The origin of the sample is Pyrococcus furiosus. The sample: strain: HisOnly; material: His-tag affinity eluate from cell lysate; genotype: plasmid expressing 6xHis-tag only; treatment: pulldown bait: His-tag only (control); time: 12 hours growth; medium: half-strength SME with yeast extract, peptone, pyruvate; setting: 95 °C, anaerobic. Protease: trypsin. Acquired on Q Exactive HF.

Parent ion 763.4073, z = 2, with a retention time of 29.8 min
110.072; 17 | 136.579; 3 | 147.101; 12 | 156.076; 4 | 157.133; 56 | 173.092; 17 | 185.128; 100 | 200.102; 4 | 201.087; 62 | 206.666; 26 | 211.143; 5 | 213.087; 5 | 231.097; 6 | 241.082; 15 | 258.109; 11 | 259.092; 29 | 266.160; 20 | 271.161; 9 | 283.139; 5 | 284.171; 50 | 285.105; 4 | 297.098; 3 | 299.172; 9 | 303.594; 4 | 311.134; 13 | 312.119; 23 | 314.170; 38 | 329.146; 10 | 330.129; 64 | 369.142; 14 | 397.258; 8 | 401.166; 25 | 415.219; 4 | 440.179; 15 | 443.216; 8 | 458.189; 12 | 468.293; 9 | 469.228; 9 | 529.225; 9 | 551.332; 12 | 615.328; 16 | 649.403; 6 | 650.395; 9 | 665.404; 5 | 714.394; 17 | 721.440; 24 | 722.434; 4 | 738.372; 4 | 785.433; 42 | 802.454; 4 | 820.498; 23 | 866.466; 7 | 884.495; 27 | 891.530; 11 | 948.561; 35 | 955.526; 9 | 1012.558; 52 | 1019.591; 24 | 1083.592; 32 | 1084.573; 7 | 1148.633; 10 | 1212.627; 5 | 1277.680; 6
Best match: IAEEAGAVAVM(ox)ALHK
Reliability: 99%
Modified residues: oxidation on M11
Error: +2.0 ppm
Share of listed intensity explained: 78%
Bond coverage: 12 of 14
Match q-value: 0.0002
From protein: Pyridoxal 5'-phosphate synthase subunit PdxS (pdxS, Q8U0Q6)
Residues: 39-53
Observed mass: 1524.800 Da
Assigned peaks: H immonium at 110.072 | a2 at 157.133 | int. AE-CO at 173.092 | b2 at 185.128 | int. AGA at 200.102 | int. AE at 201.087 | int. EE-CO at 231.097 | int. EE-H2O at 241.082 | int. EAG at 258.109 | int. EE at 259.092 | y2-H2O at 266.160 | y2 at 284.171 | int. AGAV at 299.172 | int. AEE-H2O at 312.119 | b3 at 314.170 | int. EAGA at 329.146 | int. AEE at 330.129 | y3 at 397.258 | int. AEEA at 401.166 | a4 at 415.219 | b4 at 443.216 | y4 at 468.293 | y5-CH4SO at 551.332 | y5 at 615.328 | y6-CH4SO at 650.395 | y6 at 714.394 | y7 at 785.433 | y8-CH4SO at 820.498 | y8 at 884.495 | y10-CH4SO at 948.561 | y9 at 955.526 | y10 at 1012.558 | y11 at 1083.592 | y12-CH4SO at 1148.633 | y12 at 1212.627 | y13-CH4SO at 1277.680